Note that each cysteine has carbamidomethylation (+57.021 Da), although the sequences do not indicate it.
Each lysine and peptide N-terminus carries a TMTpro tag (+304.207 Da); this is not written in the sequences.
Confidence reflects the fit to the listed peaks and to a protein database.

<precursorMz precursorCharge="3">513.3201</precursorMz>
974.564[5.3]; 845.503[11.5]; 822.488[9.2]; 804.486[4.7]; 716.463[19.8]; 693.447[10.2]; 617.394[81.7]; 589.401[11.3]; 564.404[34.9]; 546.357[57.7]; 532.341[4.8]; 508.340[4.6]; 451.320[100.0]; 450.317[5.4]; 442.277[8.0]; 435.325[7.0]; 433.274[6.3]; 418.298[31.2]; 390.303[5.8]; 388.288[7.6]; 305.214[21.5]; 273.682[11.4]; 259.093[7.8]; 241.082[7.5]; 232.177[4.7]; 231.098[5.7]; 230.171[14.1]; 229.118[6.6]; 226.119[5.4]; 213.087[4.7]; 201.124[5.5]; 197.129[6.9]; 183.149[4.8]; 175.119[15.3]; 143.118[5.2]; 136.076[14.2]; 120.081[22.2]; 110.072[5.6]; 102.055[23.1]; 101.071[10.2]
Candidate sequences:
* LQAVEELK (confidence 0.99)
Formula: C57[13C]14H122N12[15N]4O20 | Monoisotopic mass: 1536.9372 Da | Precursor error: +0.8 ppm | Matched intensity: 74% | Bonds covered: 7 of 7 | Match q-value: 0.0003 | Source protein: Mitotic spindle checkpoint protein MAD1 (MAD1, Q9LTY1) | Position in protein: 577-584 | Residues whose order the peaks leave open: none
What each peak is:
| m/z | ion |
|---|---|
| 451.320 | y1 |
| 617.394 | b3 |
| 546.357 | b2 |
| 564.404 | y2 |
| 418.298 | b1 |
| 102.055 | immonium E |
| 305.214 | intact tag |
| 716.463 | b4 |
| 845.503 | b5 |
| 589.401 | a3 |
| 693.447 | y3 |
| 101.071 | immonium Q |
| 822.488 | y4 |
| 259.093 | int. EE |
| 241.082 | int. EE-H2O |
| 229.118 | int. VE |
| 390.303 | a1 |
| 231.098 | int. EE-CO |
| 201.124 | int. VE-CO |
| 804.486 | y4-H2O |

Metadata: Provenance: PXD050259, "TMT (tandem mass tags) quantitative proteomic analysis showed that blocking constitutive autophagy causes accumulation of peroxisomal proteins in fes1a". Sample: Arabidopsis thaliana. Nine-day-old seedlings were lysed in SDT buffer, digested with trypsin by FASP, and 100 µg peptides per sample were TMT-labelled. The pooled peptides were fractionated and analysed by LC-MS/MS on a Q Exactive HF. Peptides were produced with trypsin as the protease. The instrument was Q Exactive HF, and the fragmentation method was HCD.